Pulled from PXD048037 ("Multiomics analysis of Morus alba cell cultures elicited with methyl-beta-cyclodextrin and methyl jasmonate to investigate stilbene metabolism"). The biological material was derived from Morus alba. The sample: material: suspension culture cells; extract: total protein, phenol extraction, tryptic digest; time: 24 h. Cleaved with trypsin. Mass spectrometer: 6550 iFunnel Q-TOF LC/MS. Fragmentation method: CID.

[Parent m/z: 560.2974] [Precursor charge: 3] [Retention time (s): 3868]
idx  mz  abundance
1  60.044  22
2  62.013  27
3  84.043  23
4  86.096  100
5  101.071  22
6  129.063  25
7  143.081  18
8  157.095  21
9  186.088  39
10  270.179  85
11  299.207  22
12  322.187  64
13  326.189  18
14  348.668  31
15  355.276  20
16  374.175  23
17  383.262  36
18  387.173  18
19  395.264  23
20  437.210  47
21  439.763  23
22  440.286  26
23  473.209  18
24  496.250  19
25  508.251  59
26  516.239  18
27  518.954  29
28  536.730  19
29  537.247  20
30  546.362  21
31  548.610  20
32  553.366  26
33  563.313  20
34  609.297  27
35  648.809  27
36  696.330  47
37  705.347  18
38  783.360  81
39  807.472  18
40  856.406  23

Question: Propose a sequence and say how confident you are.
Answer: VGLIGLGQSASSTADFR (confident, 99%)

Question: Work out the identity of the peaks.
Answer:
60.044  imm. S
84.043  imm. Q-NH3
86.096  imm. L/I
101.071  imm. Q
157.095  b2
186.088  GQ internal
270.179  b3
322.187  y2
348.668  y6²⁺
383.262  b4
437.210  y3
440.286  b5
508.251  y4
553.366  b6
609.297  y5
648.809  y13²⁺
696.330  y6
705.347  y14²⁺
783.360  y7
807.472  b9-H2O

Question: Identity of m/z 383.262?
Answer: The peak at m/z 383.262 comes from b4, that is, the first 4 residues (VGLI), charge 1+.

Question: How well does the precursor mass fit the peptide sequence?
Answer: Error +1.1 ppm vs. calculated m/z 560.2968.

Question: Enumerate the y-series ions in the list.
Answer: y2, y3, y4, y5, y6, y7, y13 and y14.